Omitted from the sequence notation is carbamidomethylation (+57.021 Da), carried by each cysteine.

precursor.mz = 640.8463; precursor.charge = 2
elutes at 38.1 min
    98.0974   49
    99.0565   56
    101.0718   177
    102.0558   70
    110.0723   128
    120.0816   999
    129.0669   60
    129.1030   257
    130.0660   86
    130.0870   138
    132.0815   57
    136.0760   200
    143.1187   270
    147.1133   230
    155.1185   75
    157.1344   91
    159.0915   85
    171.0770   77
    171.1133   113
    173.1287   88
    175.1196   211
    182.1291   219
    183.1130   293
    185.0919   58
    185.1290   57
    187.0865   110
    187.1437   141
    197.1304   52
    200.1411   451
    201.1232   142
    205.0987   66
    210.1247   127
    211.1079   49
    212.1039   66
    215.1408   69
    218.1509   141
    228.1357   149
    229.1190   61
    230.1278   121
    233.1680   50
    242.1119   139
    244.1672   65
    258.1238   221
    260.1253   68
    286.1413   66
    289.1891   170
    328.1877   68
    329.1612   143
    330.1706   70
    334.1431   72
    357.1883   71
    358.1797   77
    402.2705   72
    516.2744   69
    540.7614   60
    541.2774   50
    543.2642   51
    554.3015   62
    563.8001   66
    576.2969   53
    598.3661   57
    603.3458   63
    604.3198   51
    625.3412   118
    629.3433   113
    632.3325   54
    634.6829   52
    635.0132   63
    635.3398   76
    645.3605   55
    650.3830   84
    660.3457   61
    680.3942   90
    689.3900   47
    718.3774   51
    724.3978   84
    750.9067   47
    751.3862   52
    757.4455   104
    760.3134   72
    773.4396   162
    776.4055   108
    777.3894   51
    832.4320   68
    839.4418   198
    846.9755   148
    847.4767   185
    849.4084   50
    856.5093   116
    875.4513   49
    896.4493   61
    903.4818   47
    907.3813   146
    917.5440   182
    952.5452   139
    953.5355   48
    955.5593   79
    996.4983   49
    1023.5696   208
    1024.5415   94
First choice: AWALDVAELHR 0.90
Calculated monoisotopic mass: 1279.6673 Da | Mass error: +8.4 ppm | Explained intensity: 15% | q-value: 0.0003 | Protein match: Alanine aminotransferase 1 (GPT, P24298) | Protein positions: 213-223 | Observed mass: 1279.678 Da
Explained peaks:
b2	258.12
y1	175.12
y9	1023.57
y7	839.44
b3	329.16
imm H	110.07
a2	230.13
y5	625.34
imm W	159.09
y6	724.40
imm E	102.06
y4	554.30
p-17^2	632.33

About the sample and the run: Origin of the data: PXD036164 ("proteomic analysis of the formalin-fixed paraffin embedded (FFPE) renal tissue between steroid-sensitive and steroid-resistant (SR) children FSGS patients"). The sample was obtained from Homo sapiens. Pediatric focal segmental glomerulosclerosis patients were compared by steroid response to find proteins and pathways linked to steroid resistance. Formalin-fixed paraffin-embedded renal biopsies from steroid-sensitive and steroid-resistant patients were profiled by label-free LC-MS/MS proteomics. Recorded for this sample: material: kidney biopsy, formalin-fixed paraffin-embedded; clinical group: focal segmental glomerulosclerosis (children). Peptides were generated by digestion with trypsin. The measurements used Q Exactive HF as the mass spectrometer and HCD for fragmentation.